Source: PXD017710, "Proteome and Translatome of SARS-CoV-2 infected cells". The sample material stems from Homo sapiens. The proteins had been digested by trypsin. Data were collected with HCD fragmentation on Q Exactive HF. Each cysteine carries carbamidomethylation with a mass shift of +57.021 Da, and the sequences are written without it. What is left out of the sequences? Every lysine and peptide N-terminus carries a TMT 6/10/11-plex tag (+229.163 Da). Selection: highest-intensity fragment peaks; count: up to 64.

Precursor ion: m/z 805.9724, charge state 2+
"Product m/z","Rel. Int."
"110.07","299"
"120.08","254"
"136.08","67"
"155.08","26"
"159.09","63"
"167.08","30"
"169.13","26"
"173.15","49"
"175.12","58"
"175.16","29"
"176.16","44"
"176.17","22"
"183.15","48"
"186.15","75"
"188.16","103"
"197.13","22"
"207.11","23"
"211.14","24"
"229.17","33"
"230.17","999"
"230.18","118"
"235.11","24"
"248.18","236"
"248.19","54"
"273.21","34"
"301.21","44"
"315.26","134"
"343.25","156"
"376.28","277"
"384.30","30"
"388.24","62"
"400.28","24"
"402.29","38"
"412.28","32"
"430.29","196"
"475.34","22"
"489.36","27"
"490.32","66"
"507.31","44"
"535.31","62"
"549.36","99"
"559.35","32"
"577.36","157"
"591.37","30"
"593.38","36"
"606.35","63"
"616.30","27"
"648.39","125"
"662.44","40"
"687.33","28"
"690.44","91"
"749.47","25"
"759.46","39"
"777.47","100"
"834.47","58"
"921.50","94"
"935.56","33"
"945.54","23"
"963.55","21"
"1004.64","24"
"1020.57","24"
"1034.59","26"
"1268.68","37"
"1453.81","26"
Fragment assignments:
376.28: y1 +K
490.32: y2 +N
591.37: y3 +T
648.39: y4 +G
834.47: y5 +W
921.50: y6 +S
1034.59: y7 +L
1268.68: y9 +SF
343.25: b1 +L
430.29: b2 +S
577.36: b3 +F
690.44: b4 +L
777.47: b5 +S
963.55: b6 +W
1020.57: b7 +G
412.28: b2-H2O
559.35: b3-H2O
759.46: b5-H2O
945.54: b6-H2O
315.26: a1
402.29: a2
549.36: a3
662.44: a4
749.47: a5
935.56: a6
207.11: internal-SF-CO
235.11: internal-SF
120.08: imm. F
159.09: imm. W
230.17: whole tag
Proposed peptides:
- LSFLSWGTNK [firm, 99%]
PTMs: only the fixed ones
Monoisotopic mass: 1609.9234 Da
Precursor mass error: +4.3 ppm
Matched intensity: 63%
Bond coverage: 9 of 9
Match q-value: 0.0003
Precursor neutral mass: 1609.930 Da